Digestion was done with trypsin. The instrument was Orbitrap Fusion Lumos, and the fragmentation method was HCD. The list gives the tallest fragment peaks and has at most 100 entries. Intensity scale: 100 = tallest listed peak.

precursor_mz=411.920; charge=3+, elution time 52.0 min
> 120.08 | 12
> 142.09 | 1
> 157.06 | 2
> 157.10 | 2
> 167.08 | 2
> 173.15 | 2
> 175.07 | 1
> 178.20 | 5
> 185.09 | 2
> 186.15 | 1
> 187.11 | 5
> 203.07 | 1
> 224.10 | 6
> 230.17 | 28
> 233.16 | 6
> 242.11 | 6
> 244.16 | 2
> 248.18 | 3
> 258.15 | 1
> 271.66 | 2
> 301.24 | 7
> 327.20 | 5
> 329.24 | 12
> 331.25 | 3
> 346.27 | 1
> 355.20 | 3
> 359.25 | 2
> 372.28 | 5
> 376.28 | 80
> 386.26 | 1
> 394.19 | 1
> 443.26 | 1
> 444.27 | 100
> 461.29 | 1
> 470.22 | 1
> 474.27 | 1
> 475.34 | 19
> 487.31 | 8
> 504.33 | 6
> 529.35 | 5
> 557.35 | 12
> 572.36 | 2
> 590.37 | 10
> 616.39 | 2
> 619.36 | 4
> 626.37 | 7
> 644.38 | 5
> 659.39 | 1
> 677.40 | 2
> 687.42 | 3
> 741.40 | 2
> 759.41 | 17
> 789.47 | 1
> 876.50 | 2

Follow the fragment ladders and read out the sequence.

The precursor's neutral mass is 1232.738 Da, given m/z 411.920 and charge 3+.

The y-ion series, read from the C-terminus, with a start of 19.018 (water plus a proton):
y1 376.28: +357.26 = K(+229.16)
y2 475.34: +99.06 = V
y3 590.37: +115.03 = D
y4 677.40: +87.03 = S
Delta (MH+ - last y): 556.35 = a gap, left open

b ladder (N-terminus first), start = proton (1.007):
b1 329.24: +328.23 = V with the terminal +229.16
b2 444.27: +115.03 = D
b3 557.35: +113.08 = L/I
b4 644.38: +87.03 = S
b5 759.41: +115.03 = D
How far from the last b ion to MH+ minus water? 456.32 = perhaps K(+229.16) + V (order unknown)

Peptide matched to the spectrum: [TMT6plex]-VDISDVK[TMT6plex], computed mass 1232.738 Da. Telling L from I takes more than these masses.

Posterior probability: 99%
What each peak is:
- b2, 444.27
- y1, 376.28
- intact tag, 230.17
- y2, 475.34
- b5, 759.41
- b1, 329.24
- b3, 557.35
- y3, 590.37
- b4-H2O, 626.37
- a1, 301.24
- a3, 529.35
- b4, 644.38
- b5-H2O, 741.40
- y1-NH3, 359.25
- y4, 677.40
- y3-H2O, 572.36
- a4, 616.39
- SD internal, 203.07
- y4-H2O, 659.39
- SD-CO internal, 175.07